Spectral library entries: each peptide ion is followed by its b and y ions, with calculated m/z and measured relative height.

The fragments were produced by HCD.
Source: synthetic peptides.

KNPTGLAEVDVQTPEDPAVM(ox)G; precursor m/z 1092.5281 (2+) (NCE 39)
223.075 = 100% [y2]
243.145 = 18% [b2]
322.143 = 53% [y3]
340.198 = 3% [b3]
393.180 = 6% [y4]
490.233 = 66% [y5]
498.267 = 6% [b5]
605.260 = 3% [y6]
611.351 = 11% [b6]
682.388 = 13% [b7]
811.431 = 14% [b8]
831.355 = 7% [y8]
910.499 = 10% [b9]
1025.526 = 14% [b10]
1124.595 = 6% [b11]
1252.653 = 3% [b12]
1353.701 = 2% [b13]

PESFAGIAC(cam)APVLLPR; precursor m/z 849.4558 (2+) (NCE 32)
175.119 = 5% [y1]
227.103 = 38% [b2]
272.172 = 23% [y2]
314.135 = 39% [b3]
385.256 = 9% [y3]
461.203 = 9% [b4]
498.340 = 6% [y4]
532.240 = 9% [b5]
589.262 = 10% [b6]
694.461 = 31% [y6]
702.346 = 5% [b7]
765.498 = 18% [y7]
773.383 = 3% [b8]
925.529 = 46% [y8]
996.566 = 100% [y9]
1109.650 = 22% [y10]
1166.671 = 78% [y11]
1237.708 = 41% [y12]
1384.777 = 14% [y13]
1471.809 = 25% [y14]
1600.852 = 4% [y15]

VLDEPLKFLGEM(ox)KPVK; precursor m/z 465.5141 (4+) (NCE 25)
147.113 = 9% [y1]
213.160 = 21% [b2]
309.686 = 7% [y5++]
343.234 = 4% [y3]
402.718 = 4% [y7++]
459.260 = 5% [y8++]
468.276 = 39% [y12+++]
506.274 = 2% [b13+++]
511.290 = 5% [y13+++]
528.310 = 14% [b9++]
532.794 = 4% [y9++]
549.632 = 87% [y14+++]
587.327 = 100% [y15+++]
596.842 = 7% [y10++]
618.364 = 3% [y5]
653.384 = 3% [y11++]
701.910 = 64% [y12++]
766.431 = 13% [y13++]
804.428 = 7% [y7]
823.945 = 12% [y14++]

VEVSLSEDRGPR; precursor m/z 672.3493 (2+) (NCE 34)
175.119 = 19% [y1]
229.118 = 100% [b2]
272.172 = 5% [y2]
328.187 = 14% [b3]
329.193 = 28% [y3]
408.702 = 5% [y7++]
415.219 = 11% [b4]
465.244 = 8% [y8++]
485.294 = 53% [y4]
508.760 = 16% [y9++]
558.294 = 84% [y10++]
600.321 = 9% [y5]
622.815 = 23% [y11++]
729.364 = 1% [y6]
816.396 = 10% [y7]
859.404 = 5% [b8]
929.480 = 4% [y8]
1015.505 = 7% [b9]
1016.512 = 13% [y9]
1072.527 = 1% [b10]
1115.580 = 5% [y10]
1169.580 = 5% [b11]

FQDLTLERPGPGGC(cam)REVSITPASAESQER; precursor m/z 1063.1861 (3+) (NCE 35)
175.119 = 100% [y1]
276.134 = 33% [b2]
391.161 = 67% [b3]
519.252 = 49% [y4]
806.364 = 26% [y7]
974.454 = 84% [y9]
1003.521 = 23% [b8]
1044.492 = 17% [y20++]
1075.501 = 25% [y10]
1093.019 = 39% [y21++]
1188.585 = 15% [y11]
1275.618 = 24% [y12]
1335.153 = 21% [b25++]
1374.686 = 13% [y13]

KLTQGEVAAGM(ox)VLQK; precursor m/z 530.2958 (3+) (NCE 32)
147.113 = 46% [y1]
242.186 = 18% [b2]
244.166 = 3% [y4++]
264.661 = 1% [b5++]
275.171 = 25% [y2]
317.683 = 5% [y5++]
329.182 = 14% [b6++]
343.234 = 7% [b3]
346.194 = 6% [y6++]
378.716 = 10% [b7++]
381.713 = 10% [y7++]
388.255 = 29% [y3]
414.235 = 4% [b8++]
471.293 = 7% [b4]
487.324 = 23% [y4]
528.314 = 14% [b5]
531.287 = 87% [y10++]
551.782 = 3% [b11++]
634.359 = 13% [y5]
657.357 = 100% [b6]
691.381 = 88% [y6]
730.893 = 2% [y14++]
756.425 = 80% [b7]
762.418 = 67% [y7]
827.462 = 33% [b8]
833.455 = 37% [y8]
898.499 = 4% [b9]
932.523 = 5% [y9]
955.521 = 6% [b10]
1102.556 = 3% [b11]

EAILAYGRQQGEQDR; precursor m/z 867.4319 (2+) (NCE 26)
175.119 = 100% [y1]
201.087 = 9% [b2]
290.146 = 4% [y2]
314.171 = 17% [b3]
418.204 = 34% [y3]
427.255 = 6% [b4]
498.292 = 8% [b5]
547.247 = 4% [y4]
604.269 = 11% [y5]
710.850 = 10% [y12++]
732.327 = 7% [y6]
767.392 = 6% [y13++]
802.911 = 44% [y14++]
860.386 = 14% [y7]
874.478 = 11% [b8]
1130.595 = 8% [b10]
1187.617 = 5% [b11]
1316.659 = 26% [b12]
1444.718 = 6% [b13]
1559.745 = 80% [b14]

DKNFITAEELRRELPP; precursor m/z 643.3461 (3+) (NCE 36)
116.071 = 34% [y1]
213.123 = 59% [y2]
244.129 = 21% [b2]
358.172 = 19% [b3]
440.772 = 11% [y7++]
605.333 = 23% [y10++]
655.857 = 37% [y11++]
712.399 = 51% [y12++]
737.394 = 11% [b12++]
785.933 = 76% [y13++]
842.954 = 100% [y14++]

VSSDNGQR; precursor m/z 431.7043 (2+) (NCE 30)
175.119 = 28% [y1]
187.108 = 28% [b2]
303.178 = 3% [y2]
360.199 = 10% [y3]
474.242 = 42% [y4]
589.269 = 17% [y5]
676.301 = 83% [y6]
763.333 = 100% [y7]

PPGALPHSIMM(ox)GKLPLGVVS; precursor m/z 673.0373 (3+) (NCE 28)
106.050 = 6% [y1]
195.113 = 5% [b2]
205.118 = 100% [y2]
252.134 = 3% [b3]
323.171 = 7% [b4]
335.687 = 30% [b7++]
361.208 = 2% [y4]
379.203 = 72% [b8++]
435.745 = 32% [b9++]
436.255 = 53% [b5]
501.265 = 26% [b10++]
533.308 = 12% [b6]
571.345 = 28% [y6]
574.783 = 25% [b11++]
603.294 = 6% [b12++]
667.341 = 32% [b13++]
670.367 = 26% [b7]
684.429 = 3% [y7]
723.883 = 49% [b14++]
757.399 = 14% [b8]
772.410 = 7% [b15++]
791.428 = 7% [y15++]
828.952 = 11% [b16++]
857.463 = 32% [b17++]
869.545 = 8% [y9]
870.483 = 20% [b9]
906.997 = 93% [b18++]
912.000 = 5% [y18++]
956.531 = 3% [b19++]
960.526 = 17% [y19++]
1001.524 = 9% [b10]
1016.581 = 11% [y10]
1147.621 = 10% [y11]
1205.581 = 2% [b12]
1446.760 = 2% [b14]

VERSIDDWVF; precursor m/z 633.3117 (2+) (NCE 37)
166.086 = 14% [y1]
229.118 = 1% [b2]
265.155 = 5% [y2]
385.219 = 2% [b3]
408.198 = 1% [b7++]
472.251 = 2% [b4]
501.238 = 2% [b8++]
585.336 = 2% [b5]
700.362 = 17% [b6]
815.389 = 100% [b7]
1001.469 = 33% [b8]
1100.537 = 3% [b9]

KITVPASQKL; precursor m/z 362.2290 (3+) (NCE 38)
132.102 = 24% [y1]
242.186 = 31% [b2]
260.197 = 100% [y2]
270.181 = 5% [b5++]
322.192 = 7% [y6++]
343.234 = 42% [b3]
388.255 = 4% [y3]
442.302 = 97% [b4]
475.287 = 23% [y4]
546.325 = 25% [y5]
643.377 = 6% [y6]

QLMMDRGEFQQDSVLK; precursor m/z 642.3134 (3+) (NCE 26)
147.113 = 17% [y1]
242.150 = 14% [b2]
260.197 = 12% [y2]
446.297 = 12% [y4]
482.759 = 5% [y8++]
561.324 = 17% [y5]
689.383 = 28% [y6]
711.355 = 36% [y12++]
776.875 = 51% [y13++]
817.441 = 13% [y7]
842.395 = 100% [y14++]
898.937 = 13% [y15++]
964.510 = 8% [y8]

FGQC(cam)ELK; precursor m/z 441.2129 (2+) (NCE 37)
147.113 = 81% [y1]
205.097 = 23% [b2]
260.197 = 61% [y2]
333.156 = 8% [b3]
389.239 = 20% [y3]
549.270 = 47% [y4]
677.329 = 8% [y5]
734.350 = 100% [y6]